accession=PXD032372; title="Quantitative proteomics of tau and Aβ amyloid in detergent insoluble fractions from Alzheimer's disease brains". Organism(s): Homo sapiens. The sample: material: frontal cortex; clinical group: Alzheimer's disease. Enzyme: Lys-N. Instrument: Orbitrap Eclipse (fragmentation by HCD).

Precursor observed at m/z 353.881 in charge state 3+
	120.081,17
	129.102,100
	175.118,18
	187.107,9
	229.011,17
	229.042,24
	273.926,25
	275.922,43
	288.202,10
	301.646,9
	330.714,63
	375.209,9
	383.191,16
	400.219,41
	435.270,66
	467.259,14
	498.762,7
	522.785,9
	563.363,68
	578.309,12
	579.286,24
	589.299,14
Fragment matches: 120.081 [imm F]; 175.118 [y1]; 288.202 [y2]; 330.714 [y5 2+]; 383.191 [b4-NH3]; 400.219 [b4]; 435.270 [y3]; 563.363 [y4]
Proposed sequence: KGVDPKFLR
Match probability: 0.99
Theoretical neutral mass: 1058.6237 Da; Bond coverage: 5 of 8; Protein: Large ribosomal subunit protein eL29 (RPL29, P47914); Organism: Homo sapiens; Termini: one end was not made by the enzyme; Order taken from the database: K1-D4